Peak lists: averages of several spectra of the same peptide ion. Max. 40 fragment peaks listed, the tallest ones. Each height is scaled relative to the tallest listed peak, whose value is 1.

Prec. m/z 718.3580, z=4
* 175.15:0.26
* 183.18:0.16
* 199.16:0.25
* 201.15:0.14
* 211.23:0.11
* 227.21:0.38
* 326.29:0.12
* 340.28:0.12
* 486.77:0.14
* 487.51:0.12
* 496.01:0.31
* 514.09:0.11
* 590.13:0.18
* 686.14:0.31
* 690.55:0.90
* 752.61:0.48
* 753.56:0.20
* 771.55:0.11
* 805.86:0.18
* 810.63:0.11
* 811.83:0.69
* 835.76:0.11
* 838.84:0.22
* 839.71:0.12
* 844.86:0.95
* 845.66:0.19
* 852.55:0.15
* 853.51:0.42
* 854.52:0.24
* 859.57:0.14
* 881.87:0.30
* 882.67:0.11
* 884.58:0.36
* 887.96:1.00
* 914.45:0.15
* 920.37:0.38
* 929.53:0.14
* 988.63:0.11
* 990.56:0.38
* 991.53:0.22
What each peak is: 175.15 = y1, 853.51 = y7, 990.56 = y8, 496.01 = y8++, 811.83 = y22+++, 844.86 = y23+++, 211.23 = b2, 340.28 = b3, 514.09 = b9++, 183.18 = a2, 752.61 = y14++ or y6, 854.52 = y7 isotope, 991.53 = y8 isotope
Rank 1: LPEVSSRPC[Carbamidomethyl]LIDGQTGAVHTYAEVDR, probability 90%
Modifications: carbamidomethylation on C9 | Monoisotopic mass: 2869.4029 Da | Share of listed intensity explained: 40% | Residues the ladder does not order: L1-P2, S5-C9, L10-V18, T20-D25

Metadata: This one is from Zea mays. MS2 fragmentation method: HCD. Fragment m/z values are accurate only to about 0.5.